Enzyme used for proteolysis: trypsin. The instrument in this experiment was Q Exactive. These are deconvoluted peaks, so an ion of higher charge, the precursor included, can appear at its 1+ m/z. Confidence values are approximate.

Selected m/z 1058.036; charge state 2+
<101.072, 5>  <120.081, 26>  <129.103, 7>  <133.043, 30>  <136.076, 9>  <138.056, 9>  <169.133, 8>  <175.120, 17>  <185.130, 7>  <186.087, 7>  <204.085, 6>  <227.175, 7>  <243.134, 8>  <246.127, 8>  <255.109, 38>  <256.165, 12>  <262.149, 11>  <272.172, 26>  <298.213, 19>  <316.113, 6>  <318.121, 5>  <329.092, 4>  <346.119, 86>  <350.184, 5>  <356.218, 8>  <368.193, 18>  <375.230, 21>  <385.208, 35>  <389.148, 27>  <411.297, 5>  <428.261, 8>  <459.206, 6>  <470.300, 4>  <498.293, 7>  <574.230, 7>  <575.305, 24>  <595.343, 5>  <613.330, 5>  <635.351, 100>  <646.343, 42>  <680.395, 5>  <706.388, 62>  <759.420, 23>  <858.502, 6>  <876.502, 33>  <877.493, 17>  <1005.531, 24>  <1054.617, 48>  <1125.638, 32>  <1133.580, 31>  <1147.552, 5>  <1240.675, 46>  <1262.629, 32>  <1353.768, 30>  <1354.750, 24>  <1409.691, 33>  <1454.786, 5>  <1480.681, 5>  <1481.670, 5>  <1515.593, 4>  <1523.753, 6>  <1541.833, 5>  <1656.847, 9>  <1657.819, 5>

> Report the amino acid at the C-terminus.
The residue is lysine (K).

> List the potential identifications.
ANC(cam)IDSTLDAPVVIAAELDK, 99%

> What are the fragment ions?
129.103: y1-18
133.043: C(cam) immonium
186.087: b2
256.165: internal IAA
318.121: a3
329.092: b3-17
346.119: b3
375.230: y3
385.208: internal IAAE
389.148: internal C(cam)ID
459.206: b4
574.230: b5
575.305: y5
646.343: y6
759.420: y7
858.502: y8
1054.617: y10
1125.638: y11
1240.675: y12
1353.768: y13
1454.786: y14
1523.753: b15-17
1541.833: y15
1656.847: y16

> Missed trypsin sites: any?
None present.

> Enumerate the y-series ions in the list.
y3, y5, y6, y7, y8, y10, y11, y12, y13, y14, y15 and y16.